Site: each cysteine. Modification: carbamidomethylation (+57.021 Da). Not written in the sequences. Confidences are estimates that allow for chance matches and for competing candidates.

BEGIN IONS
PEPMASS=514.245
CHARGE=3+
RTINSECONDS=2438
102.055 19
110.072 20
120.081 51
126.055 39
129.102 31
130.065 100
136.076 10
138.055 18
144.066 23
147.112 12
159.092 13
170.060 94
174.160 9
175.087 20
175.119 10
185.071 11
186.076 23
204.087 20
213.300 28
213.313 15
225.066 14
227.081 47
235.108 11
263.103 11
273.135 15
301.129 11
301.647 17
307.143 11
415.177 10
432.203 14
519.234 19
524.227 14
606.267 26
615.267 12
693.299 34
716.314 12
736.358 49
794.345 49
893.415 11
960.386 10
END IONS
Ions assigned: [(120.081, "immonium F"), (794.345, "y7"), (693.299, "y6"), (606.267, "y5"), (519.234, "y4"), (432.203, "y3"), (159.092, "immonium W"), (893.415, "y8"), (175.119, "y1"), (415.177, "y3-NH3")]
Putative peptide: AWGVSFVTSSSPCR (prob. 0.99)
Mods: only the fixed ones
Calculated monoisotopic mass: 1539.7140 Da
Matched intensity: 25%
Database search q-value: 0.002
Neutral mass: 1539.713 Da

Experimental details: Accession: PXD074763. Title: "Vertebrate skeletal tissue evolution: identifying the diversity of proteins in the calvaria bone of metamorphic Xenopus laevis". Material from Xenopus laevis was analysed. Protease for the digest: trypsin. Setup: Q Exactive HF-X, HCD.